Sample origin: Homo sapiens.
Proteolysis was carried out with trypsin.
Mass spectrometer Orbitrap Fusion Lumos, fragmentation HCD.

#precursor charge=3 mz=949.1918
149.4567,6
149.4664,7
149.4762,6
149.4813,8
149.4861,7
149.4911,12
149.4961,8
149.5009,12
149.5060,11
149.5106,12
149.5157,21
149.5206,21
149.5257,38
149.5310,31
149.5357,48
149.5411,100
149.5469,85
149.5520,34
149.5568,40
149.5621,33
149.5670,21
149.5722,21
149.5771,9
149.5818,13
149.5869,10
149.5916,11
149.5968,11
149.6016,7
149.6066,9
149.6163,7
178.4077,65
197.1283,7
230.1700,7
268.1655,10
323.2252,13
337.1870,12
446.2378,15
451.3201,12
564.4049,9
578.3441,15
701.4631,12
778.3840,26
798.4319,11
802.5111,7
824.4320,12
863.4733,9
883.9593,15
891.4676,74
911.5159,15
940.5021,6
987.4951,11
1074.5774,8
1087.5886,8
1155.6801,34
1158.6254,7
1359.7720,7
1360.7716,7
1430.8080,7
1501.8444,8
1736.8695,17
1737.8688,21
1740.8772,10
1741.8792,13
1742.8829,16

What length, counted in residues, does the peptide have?
23 residues in total.

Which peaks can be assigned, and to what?
451.3201 -> y1+, 564.4049 -> y2+, 578.3441 -> y8++, 701.4631 -> y3+, 778.3840 -> b5+, 802.5111 -> y4+, 863.4733 -> a6+, 891.4676 -> b6+, 1087.5886 -> b8+, 1155.6801 -> y8+, 1158.6254 -> b9+, 1359.7720 -> y10+, 1360.7716 -> y10+ isotope, 1430.8080 -> y11+, 1501.8444 -> y12+

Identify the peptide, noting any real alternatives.
(tmtpro)-AAGC(cam)NIPVASVAAGFPAGQTHLK(tmtpro) - 99%